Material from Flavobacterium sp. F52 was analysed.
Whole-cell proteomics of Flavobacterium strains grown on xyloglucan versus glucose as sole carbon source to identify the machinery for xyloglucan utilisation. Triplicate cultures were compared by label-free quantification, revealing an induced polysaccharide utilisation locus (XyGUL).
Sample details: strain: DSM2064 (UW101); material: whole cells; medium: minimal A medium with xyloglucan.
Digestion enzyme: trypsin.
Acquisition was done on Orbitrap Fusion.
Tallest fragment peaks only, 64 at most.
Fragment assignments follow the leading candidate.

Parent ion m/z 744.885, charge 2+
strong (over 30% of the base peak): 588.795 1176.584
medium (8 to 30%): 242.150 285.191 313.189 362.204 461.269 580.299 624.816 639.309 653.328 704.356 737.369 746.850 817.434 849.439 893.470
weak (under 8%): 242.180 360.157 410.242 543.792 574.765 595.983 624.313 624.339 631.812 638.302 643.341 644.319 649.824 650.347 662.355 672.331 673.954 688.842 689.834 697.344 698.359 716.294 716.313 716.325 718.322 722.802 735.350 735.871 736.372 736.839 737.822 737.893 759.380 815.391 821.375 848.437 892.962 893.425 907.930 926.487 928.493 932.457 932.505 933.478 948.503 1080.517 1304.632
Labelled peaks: 362.204: y3, 461.269: y4, 704.356: y6, 817.434: y7, 932.457: y8, 1176.584: y10, 588.795: y10^2+, 624.313: y11^2+, 1304.632: y12, 242.150: b3, 313.189: b4, 410.242: b5, 672.331: b7, 644.319: y12-NH3^2+, 285.191: a4, 735.871: p-H2O^2+, 736.372: p-NH3^2+, 716.325: internal PFDLNE, 624.816: y11^2+ isotope
Possible sequences: {"IAGAPFDLNEVSQK": 0.99}
Theoretical neutral mass: 1487.7620 Da
Share of listed intensity explained: 54%
Backbone bonds with an ion: 9 of 13
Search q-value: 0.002
Neutral mass: 1487.755 Da